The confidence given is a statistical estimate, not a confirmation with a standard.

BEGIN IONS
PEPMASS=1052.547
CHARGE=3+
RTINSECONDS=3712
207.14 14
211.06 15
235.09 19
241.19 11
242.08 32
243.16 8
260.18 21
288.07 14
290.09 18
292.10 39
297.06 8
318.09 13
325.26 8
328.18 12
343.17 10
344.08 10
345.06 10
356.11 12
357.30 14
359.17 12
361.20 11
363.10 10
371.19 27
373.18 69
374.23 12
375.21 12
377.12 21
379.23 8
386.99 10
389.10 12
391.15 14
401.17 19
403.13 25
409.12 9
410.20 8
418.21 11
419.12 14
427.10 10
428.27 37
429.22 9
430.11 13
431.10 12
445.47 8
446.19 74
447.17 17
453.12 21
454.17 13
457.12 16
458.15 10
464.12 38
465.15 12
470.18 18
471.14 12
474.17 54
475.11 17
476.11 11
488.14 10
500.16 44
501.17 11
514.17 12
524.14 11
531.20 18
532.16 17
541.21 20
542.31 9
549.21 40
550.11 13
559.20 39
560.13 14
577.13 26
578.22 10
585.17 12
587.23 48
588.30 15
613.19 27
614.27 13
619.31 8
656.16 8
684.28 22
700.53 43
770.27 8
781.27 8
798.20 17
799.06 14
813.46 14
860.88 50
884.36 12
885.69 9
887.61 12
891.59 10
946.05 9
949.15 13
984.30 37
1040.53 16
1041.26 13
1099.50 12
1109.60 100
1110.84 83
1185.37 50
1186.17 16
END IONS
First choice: TASFGIPLC(cam)ELANWDENKPQALILTPTR (secure, 99%)
Modified residues: carbamidomethylation on C9 | Explained intensity: 35% | Cleavages seen: 11 of 27 | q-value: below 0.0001 | Protein: ATP-dependent RNA helicase DbpA (dbpA, P42305) | Location: 53-80 | Neutral mass: 3154.619 Da | Order not shown by the fragments: T1-G5, I6-L8, C9-E10, A12-N13, W14-K18, P19-A21, P26-R28
Peaks accounted for: 242.08 b3-H2O | 356.11 y3-NH3 | 373.18 y3 | 374.23 y3+i | 389.10 b4-H2O | 464.12 b5 | 465.15 b5+i | 474.17 y4 | 475.11 y4+i | 549.21 a6 | 559.20 b6-H2O | 560.13 b6-H2O+i | 587.23 y5 | 588.30 y5+i | 700.53 y6 | 770.27 b8-NH3 | 813.46 y7 | 891.59 y15^2 | 984.30 y17^2 | 1040.53 y18^2 | 1109.60 y10 | 1185.37 y20^2

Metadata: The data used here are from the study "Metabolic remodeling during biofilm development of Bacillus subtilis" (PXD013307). Material from Bacillus subtilis subsp. subtilis NCIB 3610 = ATCC 6051 = DSM 10 was analysed. Sample conditions: strain: NCIB 3610; material: pellicle biofilm cells; time: 32 h. Proteins were proteolysed with trypsin. The method of fragmentation was HCD. Fragment masses are of low resolution, good to about 0.5 m/z.